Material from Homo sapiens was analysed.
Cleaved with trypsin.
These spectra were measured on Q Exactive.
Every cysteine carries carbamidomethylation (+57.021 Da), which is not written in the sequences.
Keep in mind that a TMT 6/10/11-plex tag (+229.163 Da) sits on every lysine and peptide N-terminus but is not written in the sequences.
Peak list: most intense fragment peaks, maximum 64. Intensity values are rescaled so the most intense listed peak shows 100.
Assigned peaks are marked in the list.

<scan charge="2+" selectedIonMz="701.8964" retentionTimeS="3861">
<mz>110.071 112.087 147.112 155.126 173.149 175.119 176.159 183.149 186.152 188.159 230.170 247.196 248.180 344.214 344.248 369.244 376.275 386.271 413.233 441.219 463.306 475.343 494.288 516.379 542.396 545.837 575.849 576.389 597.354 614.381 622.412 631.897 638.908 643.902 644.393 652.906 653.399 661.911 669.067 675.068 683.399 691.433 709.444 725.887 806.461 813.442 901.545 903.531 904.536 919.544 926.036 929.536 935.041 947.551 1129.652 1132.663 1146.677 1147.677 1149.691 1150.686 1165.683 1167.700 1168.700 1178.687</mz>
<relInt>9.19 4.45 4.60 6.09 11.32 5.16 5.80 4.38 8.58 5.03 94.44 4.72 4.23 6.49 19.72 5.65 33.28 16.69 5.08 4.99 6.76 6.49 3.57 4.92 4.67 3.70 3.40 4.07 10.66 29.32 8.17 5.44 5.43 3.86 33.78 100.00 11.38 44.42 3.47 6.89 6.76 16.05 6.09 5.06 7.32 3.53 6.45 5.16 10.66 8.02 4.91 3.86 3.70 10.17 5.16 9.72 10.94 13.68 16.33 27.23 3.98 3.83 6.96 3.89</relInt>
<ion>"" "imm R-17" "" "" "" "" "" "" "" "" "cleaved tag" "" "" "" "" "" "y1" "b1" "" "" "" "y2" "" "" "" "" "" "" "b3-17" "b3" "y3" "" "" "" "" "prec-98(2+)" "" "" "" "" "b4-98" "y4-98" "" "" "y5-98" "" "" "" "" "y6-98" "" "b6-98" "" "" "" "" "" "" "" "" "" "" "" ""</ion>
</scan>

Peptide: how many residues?
A total of 7 residues.

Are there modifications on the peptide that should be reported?
Yes, specifically phosphorylation on S4.

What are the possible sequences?
RIDS[+79.9663]FVK
Match confidence: almost certain
Runners-up: none found

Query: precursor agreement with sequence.
The error is -0.3 ppm relative to the theoretical m/z of 701.8966.

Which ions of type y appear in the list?
y1, y2 and y3.

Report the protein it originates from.
Inactive rhomboid protein 1 (RHBDF1, Q96CC6), residues 387 to 393.

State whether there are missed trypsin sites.
1 found, after R1.